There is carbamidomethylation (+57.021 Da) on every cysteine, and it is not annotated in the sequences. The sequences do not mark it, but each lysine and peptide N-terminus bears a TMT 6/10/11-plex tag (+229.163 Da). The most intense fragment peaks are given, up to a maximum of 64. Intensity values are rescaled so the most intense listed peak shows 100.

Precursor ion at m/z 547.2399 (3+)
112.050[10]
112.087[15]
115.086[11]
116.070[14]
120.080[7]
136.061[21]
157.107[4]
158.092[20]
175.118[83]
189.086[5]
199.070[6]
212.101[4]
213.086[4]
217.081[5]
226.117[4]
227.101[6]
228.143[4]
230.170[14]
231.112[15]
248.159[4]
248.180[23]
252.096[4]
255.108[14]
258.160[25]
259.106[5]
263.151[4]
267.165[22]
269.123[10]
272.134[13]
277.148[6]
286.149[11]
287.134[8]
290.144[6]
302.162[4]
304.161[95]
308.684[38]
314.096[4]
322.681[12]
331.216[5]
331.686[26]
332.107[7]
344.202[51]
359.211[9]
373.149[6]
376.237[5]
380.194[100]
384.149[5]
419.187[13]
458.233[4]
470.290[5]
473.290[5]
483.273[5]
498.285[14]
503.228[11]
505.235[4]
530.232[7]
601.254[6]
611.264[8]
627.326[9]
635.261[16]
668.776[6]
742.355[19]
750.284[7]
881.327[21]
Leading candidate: EREN(deam)MDTDDER
Match confidence: high, 99%
PTMs: deamidation on N4
Elemental formula: C60[13C]4H103N18[15N]O29S
Calculated monoisotopic mass: 1638.6994 Da
Precursor error: -1.0 ppm
Share of listed intensity explained: 59%
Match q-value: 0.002
Protein match: 60S ribosomal export protein NMD3 (NMD3, Q96D46)
Position in protein: 427-437
Organism: Homo sapiens
Measured neutral mass: 1638.698 Da
Residues whose order the peaks leave open: T7-D8
Explained peaks:
112.087  imm R-NH3
157.107  y1-H2O
158.092  y1-NH3
175.118  y1
189.086  int(DT-CO)
199.070  int(DT-H2O)
217.081  int(DT)
230.170  tag ion
258.160  b2++
286.149  y2-H2O
287.134  y2-NH3
304.161  y2
314.096  int(DTD-H2O)
322.681  b3++
331.216  a1
332.107  int(DTD)
359.211  b1
380.194  b4++
419.187  y3
498.285  b2-NH3
503.228  b6++
611.264  b8++
627.326  b3-NH3
635.261  y5
668.776  b9++
742.355  b4-NH3
750.284  y6
881.327  y7

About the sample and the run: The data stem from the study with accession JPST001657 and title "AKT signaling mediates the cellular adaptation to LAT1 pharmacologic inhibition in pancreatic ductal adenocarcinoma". The material is from Homo sapiens. Conditions of this sample: strain: MIA PaCa-2; material: cells. enzyme=trypsin. Acquisition was done on Q Exactive.